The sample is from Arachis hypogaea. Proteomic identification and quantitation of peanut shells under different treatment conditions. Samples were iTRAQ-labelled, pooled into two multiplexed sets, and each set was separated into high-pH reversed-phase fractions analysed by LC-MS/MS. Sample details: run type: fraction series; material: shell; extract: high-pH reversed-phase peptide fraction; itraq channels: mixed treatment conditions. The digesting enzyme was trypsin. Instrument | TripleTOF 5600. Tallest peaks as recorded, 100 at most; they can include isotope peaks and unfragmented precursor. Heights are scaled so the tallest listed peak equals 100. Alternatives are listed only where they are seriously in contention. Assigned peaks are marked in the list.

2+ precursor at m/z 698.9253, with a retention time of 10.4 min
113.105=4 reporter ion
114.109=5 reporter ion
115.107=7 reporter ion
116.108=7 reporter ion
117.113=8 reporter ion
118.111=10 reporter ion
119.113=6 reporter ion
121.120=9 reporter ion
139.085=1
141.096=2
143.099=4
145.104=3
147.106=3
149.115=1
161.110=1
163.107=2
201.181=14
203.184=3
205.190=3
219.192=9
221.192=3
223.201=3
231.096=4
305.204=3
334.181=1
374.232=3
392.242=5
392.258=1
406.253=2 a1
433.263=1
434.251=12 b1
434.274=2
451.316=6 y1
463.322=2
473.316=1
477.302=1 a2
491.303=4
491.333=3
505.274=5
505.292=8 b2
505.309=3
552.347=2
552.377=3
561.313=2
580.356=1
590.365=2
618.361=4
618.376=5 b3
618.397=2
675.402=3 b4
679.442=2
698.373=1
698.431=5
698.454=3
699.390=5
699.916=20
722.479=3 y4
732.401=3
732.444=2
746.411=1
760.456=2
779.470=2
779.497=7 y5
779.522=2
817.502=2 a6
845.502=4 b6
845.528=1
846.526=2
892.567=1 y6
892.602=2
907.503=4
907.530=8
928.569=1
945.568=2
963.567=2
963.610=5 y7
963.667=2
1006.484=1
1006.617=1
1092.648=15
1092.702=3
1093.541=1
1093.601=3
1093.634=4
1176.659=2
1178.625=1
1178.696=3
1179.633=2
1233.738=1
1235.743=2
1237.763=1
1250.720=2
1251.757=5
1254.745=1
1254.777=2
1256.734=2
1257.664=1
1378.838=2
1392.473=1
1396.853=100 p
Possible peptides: {"[iTRAQ8plex]-EAIGGITK[iTRAQ8plex]": 0.90}
Modified residues: an iTRAQ 8-plex tag on the N-terminus and an iTRAQ 8-plex tag on K8 | Mass error: -13.3 ppm | Intensity explained: 48% | Bond coverage: 6 of 7 | Measured neutral mass: 1395.836 Da